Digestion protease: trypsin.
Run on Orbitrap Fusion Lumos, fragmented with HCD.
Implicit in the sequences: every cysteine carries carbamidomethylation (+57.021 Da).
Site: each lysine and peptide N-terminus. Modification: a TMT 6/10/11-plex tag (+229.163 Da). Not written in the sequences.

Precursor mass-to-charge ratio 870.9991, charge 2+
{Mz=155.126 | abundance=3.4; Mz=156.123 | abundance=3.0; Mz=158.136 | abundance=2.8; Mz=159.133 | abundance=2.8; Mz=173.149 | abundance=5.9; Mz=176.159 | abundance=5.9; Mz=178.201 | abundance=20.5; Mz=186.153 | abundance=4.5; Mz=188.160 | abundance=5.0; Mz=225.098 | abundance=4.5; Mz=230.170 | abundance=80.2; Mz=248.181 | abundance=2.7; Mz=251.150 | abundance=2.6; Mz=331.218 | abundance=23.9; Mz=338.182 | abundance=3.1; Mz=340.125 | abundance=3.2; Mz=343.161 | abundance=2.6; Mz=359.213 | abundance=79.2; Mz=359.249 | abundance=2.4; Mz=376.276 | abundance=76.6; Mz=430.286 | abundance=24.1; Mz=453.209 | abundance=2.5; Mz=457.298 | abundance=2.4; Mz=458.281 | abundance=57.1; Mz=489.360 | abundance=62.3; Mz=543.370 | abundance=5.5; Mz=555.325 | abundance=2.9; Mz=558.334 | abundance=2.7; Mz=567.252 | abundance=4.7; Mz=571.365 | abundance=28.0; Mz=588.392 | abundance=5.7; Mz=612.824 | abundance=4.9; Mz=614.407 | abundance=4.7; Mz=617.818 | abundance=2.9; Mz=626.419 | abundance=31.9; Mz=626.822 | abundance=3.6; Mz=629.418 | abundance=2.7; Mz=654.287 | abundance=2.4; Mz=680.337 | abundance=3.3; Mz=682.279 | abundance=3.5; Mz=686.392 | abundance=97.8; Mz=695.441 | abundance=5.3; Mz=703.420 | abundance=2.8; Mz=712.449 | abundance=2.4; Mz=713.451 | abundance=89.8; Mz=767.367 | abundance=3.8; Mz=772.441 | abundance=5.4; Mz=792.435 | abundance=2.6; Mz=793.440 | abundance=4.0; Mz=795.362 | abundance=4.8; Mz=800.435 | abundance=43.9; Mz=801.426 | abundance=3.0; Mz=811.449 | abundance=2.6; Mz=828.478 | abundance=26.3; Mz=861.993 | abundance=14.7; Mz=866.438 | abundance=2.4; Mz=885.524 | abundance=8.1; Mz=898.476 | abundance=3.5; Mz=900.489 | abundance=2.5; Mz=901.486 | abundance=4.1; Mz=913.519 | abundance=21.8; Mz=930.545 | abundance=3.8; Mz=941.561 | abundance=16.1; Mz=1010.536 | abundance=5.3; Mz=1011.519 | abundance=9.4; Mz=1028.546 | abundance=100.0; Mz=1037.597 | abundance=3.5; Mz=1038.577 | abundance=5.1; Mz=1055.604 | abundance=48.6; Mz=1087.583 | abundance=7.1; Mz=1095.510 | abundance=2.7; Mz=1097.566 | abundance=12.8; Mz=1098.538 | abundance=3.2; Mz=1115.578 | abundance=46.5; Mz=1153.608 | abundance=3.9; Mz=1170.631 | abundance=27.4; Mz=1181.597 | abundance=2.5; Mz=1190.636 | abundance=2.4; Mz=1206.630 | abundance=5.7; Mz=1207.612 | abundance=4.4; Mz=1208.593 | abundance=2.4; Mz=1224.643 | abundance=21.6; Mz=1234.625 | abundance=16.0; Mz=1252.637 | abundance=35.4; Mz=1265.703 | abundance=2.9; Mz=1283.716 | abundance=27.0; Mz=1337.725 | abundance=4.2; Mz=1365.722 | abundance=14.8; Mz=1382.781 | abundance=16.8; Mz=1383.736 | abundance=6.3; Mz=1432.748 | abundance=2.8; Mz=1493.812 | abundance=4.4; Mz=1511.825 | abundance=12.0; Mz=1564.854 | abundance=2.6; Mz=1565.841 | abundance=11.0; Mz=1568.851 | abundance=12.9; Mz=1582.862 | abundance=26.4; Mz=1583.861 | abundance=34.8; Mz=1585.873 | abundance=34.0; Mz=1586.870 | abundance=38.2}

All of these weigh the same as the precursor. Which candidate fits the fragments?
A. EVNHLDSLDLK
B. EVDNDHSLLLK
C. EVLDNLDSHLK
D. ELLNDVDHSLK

C
Ion matches (b and y): 9 for A, 9 for B, 21 for C and 11 for D.

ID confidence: almost certain
Peak annotations:
- int SH, 225.098
- intact tag, 230.170
- int HL, 251.150
- a1, 331.218
- int SHL, 338.182
- int DSH, 340.125
- int LDN, 343.161
- b1, 359.213
- y1-NH3, 359.249
- y1, 376.276
- a2, 430.286
- int LDSH, 453.209
- b2, 458.281
- y2, 489.360
- a3, 543.370
- b3, 571.365
- b9-H2O^2, 617.818
- y3, 626.419
- b9^2, 626.822
- b4, 686.392
- y4-H2O, 695.441
- y4, 713.451
- a5, 772.441
- b5, 800.435
- y5-NH3, 811.449
- y5, 828.478
- precursor-H2O^2, 861.993
- a6, 885.524
- b6, 913.519
- y6, 941.561
- b7-H2O, 1010.536
- b7-NH3, 1011.519
- b7, 1028.546
- y7-H2O, 1037.597
- y7-NH3, 1038.577
- y7, 1055.604
- a8, 1087.583
- b8-H2O, 1097.566
- b8, 1115.578
- y8-NH3, 1153.608
- y8, 1170.631
- a9, 1224.643
- b9-H2O, 1234.625
- b9, 1252.637
- y9-H2O, 1265.703
- y9, 1283.716
- a10, 1337.725
- b10, 1365.722
- y10, 1382.781